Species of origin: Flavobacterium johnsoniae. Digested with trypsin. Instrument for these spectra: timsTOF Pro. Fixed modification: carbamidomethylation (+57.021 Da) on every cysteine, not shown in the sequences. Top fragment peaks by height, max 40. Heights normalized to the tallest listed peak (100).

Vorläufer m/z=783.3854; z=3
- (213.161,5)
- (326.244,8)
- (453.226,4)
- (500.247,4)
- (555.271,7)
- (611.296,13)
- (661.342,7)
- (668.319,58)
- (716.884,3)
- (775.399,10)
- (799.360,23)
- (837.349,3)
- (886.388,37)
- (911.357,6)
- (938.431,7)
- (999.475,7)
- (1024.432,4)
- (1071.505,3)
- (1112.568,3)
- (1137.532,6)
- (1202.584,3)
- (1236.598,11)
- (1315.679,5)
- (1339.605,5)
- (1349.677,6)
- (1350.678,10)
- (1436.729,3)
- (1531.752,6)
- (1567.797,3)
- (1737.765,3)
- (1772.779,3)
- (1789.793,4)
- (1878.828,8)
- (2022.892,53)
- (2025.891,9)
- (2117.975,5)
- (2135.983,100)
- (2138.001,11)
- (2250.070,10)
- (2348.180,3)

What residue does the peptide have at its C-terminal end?
Arginine (R)

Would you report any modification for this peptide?
Modifications to report: none.

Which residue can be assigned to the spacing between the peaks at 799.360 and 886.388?
The step is 87.028; serine (S) has residue mass 87.032 and matches it.

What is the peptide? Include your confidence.
#1 VLIFSPHPDDDIISMGGTFMR (99%)

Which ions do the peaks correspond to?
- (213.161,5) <b2>
- (326.244,8) <b3>
- (453.226,4) <y3>
- (500.247,4) <y9 2+>
- (555.271,7) <?>
- (611.296,13) <y5>
- (661.342,7) <?>
- (668.319,58) <y6>
- (716.884,3) <?>
- (775.399,10) <b14 2+>
- (799.360,23) <y7>
- (837.349,3) <?>
- (886.388,37) <y8>
- (911.357,6) <?>
- (938.431,7) <y17 2+>
- (999.475,7) <y9>
- (1024.432,4) <?>
- (1071.505,3) <?>
- (1112.568,3) <y10>
- (1137.532,6) <?>
- (1202.584,3) <?>
- (1236.598,11) <b11>
- (1315.679,5) <?>
- (1339.605,5) <?>
- (1349.677,6) <b12>
- (1350.678,10) <b12 13C>
- (1436.729,3) <?>
- (1531.752,6) <b14-H2O>
- (1567.797,3) <?>
- (1737.765,3) <?>
- (1772.779,3) <?>
- (1789.793,4) <?>
- (1878.828,8) <?>
- (2022.892,53) <y18>
- (2025.891,9) <?>
- (2117.975,5) <y19-H2O>
- (2135.983,100) <y19>
- (2138.001,11) <?>
- (2250.070,10) <?>
- (2348.180,3) <?>

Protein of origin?
Glucosamine-6-phosphate deaminase (SAMN05444388_105128, A0A1M5NVX4), residues 363 to 383; the same sequence is also encoded elsewhere (other genes: 1).